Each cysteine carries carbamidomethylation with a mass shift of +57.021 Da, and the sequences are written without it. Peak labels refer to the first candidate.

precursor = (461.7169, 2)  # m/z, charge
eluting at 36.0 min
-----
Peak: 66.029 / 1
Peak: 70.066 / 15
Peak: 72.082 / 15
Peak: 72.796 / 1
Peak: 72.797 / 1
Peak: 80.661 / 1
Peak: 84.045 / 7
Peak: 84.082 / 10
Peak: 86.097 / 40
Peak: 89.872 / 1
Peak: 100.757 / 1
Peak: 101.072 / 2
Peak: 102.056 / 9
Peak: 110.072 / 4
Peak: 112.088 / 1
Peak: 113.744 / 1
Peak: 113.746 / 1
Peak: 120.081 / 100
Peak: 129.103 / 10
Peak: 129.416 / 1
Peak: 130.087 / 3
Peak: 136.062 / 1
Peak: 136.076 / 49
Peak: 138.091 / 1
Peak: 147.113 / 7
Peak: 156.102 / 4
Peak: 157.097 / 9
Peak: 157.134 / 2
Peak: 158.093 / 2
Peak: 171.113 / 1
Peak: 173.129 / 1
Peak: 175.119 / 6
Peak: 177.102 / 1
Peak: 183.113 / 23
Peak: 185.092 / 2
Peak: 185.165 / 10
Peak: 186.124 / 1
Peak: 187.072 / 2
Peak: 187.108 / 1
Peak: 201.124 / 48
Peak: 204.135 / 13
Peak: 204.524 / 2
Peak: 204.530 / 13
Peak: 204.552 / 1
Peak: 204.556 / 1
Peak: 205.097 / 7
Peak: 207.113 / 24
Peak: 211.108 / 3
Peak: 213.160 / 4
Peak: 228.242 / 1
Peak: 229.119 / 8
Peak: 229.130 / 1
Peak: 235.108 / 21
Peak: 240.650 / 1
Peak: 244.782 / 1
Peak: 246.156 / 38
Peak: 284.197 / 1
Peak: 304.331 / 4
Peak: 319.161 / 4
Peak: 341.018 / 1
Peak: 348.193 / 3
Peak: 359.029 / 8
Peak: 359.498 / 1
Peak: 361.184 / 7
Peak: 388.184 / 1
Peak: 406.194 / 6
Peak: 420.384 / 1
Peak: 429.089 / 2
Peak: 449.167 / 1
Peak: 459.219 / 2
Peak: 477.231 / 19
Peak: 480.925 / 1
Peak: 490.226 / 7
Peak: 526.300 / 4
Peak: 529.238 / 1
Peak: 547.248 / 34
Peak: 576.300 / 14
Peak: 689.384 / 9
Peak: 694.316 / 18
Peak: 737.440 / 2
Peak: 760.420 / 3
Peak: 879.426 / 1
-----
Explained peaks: 72.082 (immonium V) | 84.045 (immonium E-18) | 102.056 (a(1)) | 112.088 (immonium R-17) | 120.081 (immonium F) | 158.093 (y(1)-17) | 175.119 (y(1)) | 177.102 (internal FG-28) | 187.072 (internal GE) | 201.124 (a(2)) | 205.097 (internal FG) | 211.108 (b(2)-18) | 229.119 (b(2)) | 229.130 (y(2)-17) | 246.156 (y(2)) | 348.193 (a(3)) | 361.184 (y(3)) | 449.167 (internal FGED) | 490.226 (y(4)) | 529.238 (y(5)-18) | 547.248 (y(5)) | 694.316 (y(6))
Assignment: EVFGEDAR
ID confidence: near certain
Molecular formula: C39H59N11O15 | Calculated mass: 921.4192 Da | Precursor error: +0.0 ppm | Share of listed intensity explained: 46% | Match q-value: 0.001
Probable second peptide in the scan: YAIVASDGK, 2+, precursor 462.25. Ions: 147.113 (y(1)) | 204.135 (y(2)) | 235.108 (b(2)) | 319.161 (y(3)) | 406.194 (y(4)) | 477.231 (y(5)) | 576.300 (y(6)) | 689.384 (y(7)) | 760.420 (y(8))

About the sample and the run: Digested with trypsin. Instrument | Q Exactive.